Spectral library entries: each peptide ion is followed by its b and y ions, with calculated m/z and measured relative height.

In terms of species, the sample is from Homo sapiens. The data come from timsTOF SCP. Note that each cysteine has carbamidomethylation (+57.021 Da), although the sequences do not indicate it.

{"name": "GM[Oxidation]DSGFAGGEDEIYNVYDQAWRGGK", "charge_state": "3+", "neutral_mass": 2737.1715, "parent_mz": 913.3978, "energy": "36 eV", "ms2": {"320.091": [53, "b(3)"], "401.720": [33, "y(7)(2+)"], "407.123": [58, "b(4)"], "464.145": [37, "b(5)"], "540.765": [88, "y(9)(2+)"], "611.213": [24, "b(6)"], "647.320": [100, "y(11)(2+)"], "674.373": [52, "y(6)"], "682.250": [70, "b(7)"], "728.852": [53, "y(12)(2+)"], "739.272": [60, "b(8)"], "785.394": [58, "y(13)(2+)"], "796.293": [40, "b(9)"], "802.432": [35, "y(7)"], "917.459": [36, "y(8)"], "1000.461": [75, "y(17)(2+)"], "1028.972": [55, "y(18)(2+)"], "1040.363": [31, "b(11)"], "1064.490": [57, "y(19)(2+)"], "1080.522": [42, "y(9)"], "1138.024": [47, "y(20)(2+)"], "1166.535": [55, "y(21)(2+)"], "1210.051": [82, "y(22)(2+)"], "1267.565": [65, "y(23)(2+)"], "1658.664": [35, "b(16)"]}}

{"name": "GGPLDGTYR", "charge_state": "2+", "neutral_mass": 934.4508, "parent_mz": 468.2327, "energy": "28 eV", "ms2": {"338.182": [46, "y(2)"], "439.230": [54, "y(3)"], "440.214": [57, "b(5)"], "496.251": [47, "y(4)"], "598.283": [30, "b(7)"], "611.278": [100, "y(5)"], "724.362": [88, "y(6)"], "821.415": [54, "y(7)"]}}

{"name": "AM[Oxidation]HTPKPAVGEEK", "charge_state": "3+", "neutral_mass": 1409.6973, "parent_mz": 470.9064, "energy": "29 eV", "ms2": {"276.155": [23, "y(2)"], "341.671": [13, "b(6)(2+)"], "356.139": [20, "b(3)"], "365.193": [44, "y(7)(2+)"], "390.197": [18, "b(7)(2+)"], "405.198": [10, "y(3)"], "425.716": [24, "b(8)(2+)"], "429.240": [16, "y(8)(2+)"], "457.186": [49, "b(4)"], "462.219": [60, "y(4)"], "475.250": [25, "b(9)(2+)"], "477.766": [28, "y(9)(2+)"], "503.761": [23, "b(10)(2+)"], "528.290": [25, "y(10)(2+)"], "554.239": [17, "b(5)"], "561.288": [50, "y(5)"], "596.820": [23, "y(11)(2+)"], "632.325": [100, "y(6)"], "632.803": [18, "b(12)(2+)"], "682.334": [24, "b(6)"], "729.378": [57, "y(7)"], "850.424": [10, "b(8)"], "857.473": [12, "y(8)"], "954.525": [11, "y(9)"], "1055.573": [23, "y(10)"]}}

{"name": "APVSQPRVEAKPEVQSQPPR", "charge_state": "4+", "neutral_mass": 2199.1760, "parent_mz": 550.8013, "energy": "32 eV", "ms2": {"268.166": [49, "b(3)"], "369.224": [100, "y(3)"], "406.225": [91, "y(7)(2+)"], "497.283": [96, "y(4)"], "519.272": [71, "y(9)(2+)"], "582.330": [41, "b(11)(2+)"], "584.315": [57, "y(5)"], "695.378": [67, "b(13)(2+)"], "712.374": [86, "y(6)"], "811.442": [59, "y(7)"], "940.485": [67, "y(8)"], "1035.558": [46, "b(10)"], "1163.653": [61, "b(11)"]}}

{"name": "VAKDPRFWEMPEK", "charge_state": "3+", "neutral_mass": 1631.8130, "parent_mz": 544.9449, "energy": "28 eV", "ms2": {"276.155": [38, "y(2)"], "299.208": [56, "b(3)"], "373.208": [67, "y(3)"], "414.235": [92, "b(4)"], "504.249": [52, "y(4)"], "565.293": [44, "b(9)(2+)"], "610.300": [100, "y(9)(2+)"], "630.813": [4, "b(10)(2+)"], "633.291": [23, "y(5)"], "667.814": [48, "y(10)(2+)"], "731.861": [48, "y(11)(2+)"], "767.380": [33, "y(12)(2+)"], "819.371": [30, "y(6)"], "1219.593": [8, "y(9)"], "1334.620": [18, "y(10)"]}}

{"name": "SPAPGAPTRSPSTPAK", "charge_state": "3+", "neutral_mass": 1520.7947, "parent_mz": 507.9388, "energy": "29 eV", "ms2": {"218.150": [16, "y(2)"], "256.129": [16, "b(3)"], "315.203": [18, "y(3)"], "353.182": [17, "b(4)"], "410.203": [10, "b(5)"], "503.282": [19, "y(5)"], "521.288": [18, "y(10)(2+)"], "553.783": [17, "b(12)(2+)"], "556.807": [18, "y(11)(2+)"], "585.317": [12, "y(12)(2+)"], "600.335": [6, "y(6)"], "604.307": [12, "b(13)(2+)"], "633.844": [100, "y(13)(2+)"], "669.362": [37, "y(14)(2+)"], "687.367": [9, "y(7)"], "717.889": [18, "y(15)(2+)"], "922.474": [5, "b(10)"], "1041.569": [9, "y(10)"], "1112.606": [10, "y(11)"], "1169.627": [6, "y(12)"], "1207.607": [6, "b(13)"]}}

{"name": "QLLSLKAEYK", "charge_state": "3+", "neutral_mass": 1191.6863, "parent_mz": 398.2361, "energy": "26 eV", "ms2": {"310.176": [56, "y(2)"], "419.737": [75, "y(7)(2+)"], "439.219": [34, "y(3)"], "442.266": [65, "b(4)"], "476.279": [100, "y(8)(2+)"], "510.256": [45, "y(4)"], "555.350": [41, "b(5)"], "638.351": [69, "y(5)"], "751.435": [36, "y(6)"], "838.467": [27, "y(7)"]}}

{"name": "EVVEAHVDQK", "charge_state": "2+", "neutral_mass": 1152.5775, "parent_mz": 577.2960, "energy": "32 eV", "ms2": {"328.187": [53, "b(3)"], "390.198": [44, "y(3)"], "457.229": [33, "b(4)"], "489.267": [58, "y(4)"], "528.266": [36, "b(5)"], "626.326": [100, "y(5)"], "665.325": [47, "b(6)"], "697.363": [63, "y(6)"], "764.394": [23, "b(7)"], "826.405": [24, "y(7)"], "879.421": [28, "b(8)"], "925.474": [31, "y(8)"], "1024.542": [47, "y(9)"]}}

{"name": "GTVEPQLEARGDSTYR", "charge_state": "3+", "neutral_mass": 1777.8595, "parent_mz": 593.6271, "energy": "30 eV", "ms2": {"258.145": [19, "b(3)"], "387.187": [37, "b(4)"], "526.262": [69, "y(4)"], "527.749": [60, "y(9)(2+)"], "584.291": [36, "y(10)(2+)"], "627.310": [4, "b(12)(2+)"], "648.321": [26, "y(11)(2+)"], "696.847": [100, "y(12)(2+)"], "698.310": [45, "y(6)"], "725.383": [11, "b(7)"], "761.368": [63, "y(13)(2+)"], "810.902": [34, "y(14)(2+)"]}}

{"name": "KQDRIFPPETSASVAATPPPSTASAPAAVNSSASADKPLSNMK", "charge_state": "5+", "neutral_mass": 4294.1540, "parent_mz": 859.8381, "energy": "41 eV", "ms2": {"392.196": [49, "y(3)"], "592.312": [75, "y(5)"], "606.822": [77, "b(10)(2+)"], "641.373": [63, "b(5)"], "685.857": [95, "b(12)(2+)"], "689.365": [85, "y(6)"], "725.354": [67, "y(14)(2+)"], "729.373": [100, "b(13)(2+)"], "774.888": [45, "y(15)(2+)"], "788.441": [78, "b(6)"], "814.426": [98, "b(15)(2+)"], "817.460": [39, "y(7)"], "849.944": [73, "b(16)(2+)"], "885.494": [36, "b(7)"], "894.451": [73, "y(18)(2+)"], "900.468": [48, "b(17)(2+)"], "932.487": [35, "y(8)"], "1003.524": [54, "y(9)"], "1009.005": [40, "y(21)(2+)"], "1103.044": [94, "y(23)(2+)"], "1161.593": [22, "y(11)"], "1449.700": [7, "y(14)"]}}

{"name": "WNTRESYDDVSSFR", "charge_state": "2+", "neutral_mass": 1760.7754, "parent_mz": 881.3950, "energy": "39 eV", "ms2": {"496.251": [64, "y(4)"], "595.320": [100, "y(5)"], "710.347": [44, "y(6)"], "1052.443": [80, "b(8)"], "1075.469": [77, "y(9)"]}}